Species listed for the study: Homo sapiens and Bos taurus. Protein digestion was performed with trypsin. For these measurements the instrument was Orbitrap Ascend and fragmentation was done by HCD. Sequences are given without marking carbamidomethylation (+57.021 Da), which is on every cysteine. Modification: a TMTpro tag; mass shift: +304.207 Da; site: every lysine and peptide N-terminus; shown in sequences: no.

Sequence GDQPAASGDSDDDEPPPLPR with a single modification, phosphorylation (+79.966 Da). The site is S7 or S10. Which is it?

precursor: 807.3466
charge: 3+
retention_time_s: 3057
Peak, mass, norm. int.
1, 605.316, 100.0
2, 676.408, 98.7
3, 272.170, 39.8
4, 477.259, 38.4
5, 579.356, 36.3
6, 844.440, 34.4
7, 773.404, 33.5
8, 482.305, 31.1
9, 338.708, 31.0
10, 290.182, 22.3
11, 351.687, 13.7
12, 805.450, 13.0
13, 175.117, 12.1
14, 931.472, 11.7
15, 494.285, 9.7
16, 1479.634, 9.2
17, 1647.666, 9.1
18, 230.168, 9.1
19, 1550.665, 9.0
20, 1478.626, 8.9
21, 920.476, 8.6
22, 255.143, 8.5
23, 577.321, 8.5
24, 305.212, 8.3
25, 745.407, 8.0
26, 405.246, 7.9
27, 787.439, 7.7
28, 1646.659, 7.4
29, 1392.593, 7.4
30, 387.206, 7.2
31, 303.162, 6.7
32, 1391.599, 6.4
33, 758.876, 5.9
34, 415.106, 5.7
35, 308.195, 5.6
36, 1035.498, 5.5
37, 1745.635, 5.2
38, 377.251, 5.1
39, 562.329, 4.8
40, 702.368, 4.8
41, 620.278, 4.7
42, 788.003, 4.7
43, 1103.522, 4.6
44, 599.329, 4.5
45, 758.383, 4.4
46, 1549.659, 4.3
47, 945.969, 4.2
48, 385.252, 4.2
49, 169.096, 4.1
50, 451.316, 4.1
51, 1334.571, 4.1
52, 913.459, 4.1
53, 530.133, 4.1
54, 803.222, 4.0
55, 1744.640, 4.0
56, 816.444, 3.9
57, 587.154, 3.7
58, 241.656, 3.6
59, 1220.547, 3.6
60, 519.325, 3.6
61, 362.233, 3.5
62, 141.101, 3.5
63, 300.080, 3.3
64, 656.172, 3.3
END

The peptide is GDQPAASGDS[Phospho]DDDEPPPLPR; the site is S10. Fits S10, not S7: b7 at 931.472 and b9 at 1103.522.

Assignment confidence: 99%
Fragment matches:
mz,ion
141.101,int. PA-CO
169.096,int. PA
175.117,y1
241.656,y4++
255.143,y2-NH3
272.170,y2
290.182,y5++
305.212,cleaved tag
308.195,int. PPL
338.708,y6++
362.233,b1
385.252,y3
405.246,int. PPPL
477.259,b2
482.305,y4
562.329,y5-NH3
577.321,a3
579.356,y5
605.316,b3
676.408,y6
702.368,b4
745.407,a5
773.404,b5
787.439,y7-H2O
805.450,y7
816.444,a6
844.440,b6
913.459,b7-H2O
920.476,y8
931.472,b7
1035.498,y9
1103.522,b9
1334.571,y12-H3PO4
1391.599,y13-H3PO4
1392.593,y13-H3PO4 isotope
1478.626,y14-H3PO4
1479.634,y14-H3PO4 isotope
1549.659,y15-H3PO4
1646.659,b14-H3PO4
1647.666,b14-H3PO4 isotope
1744.640,b14
1745.635,b14 isotope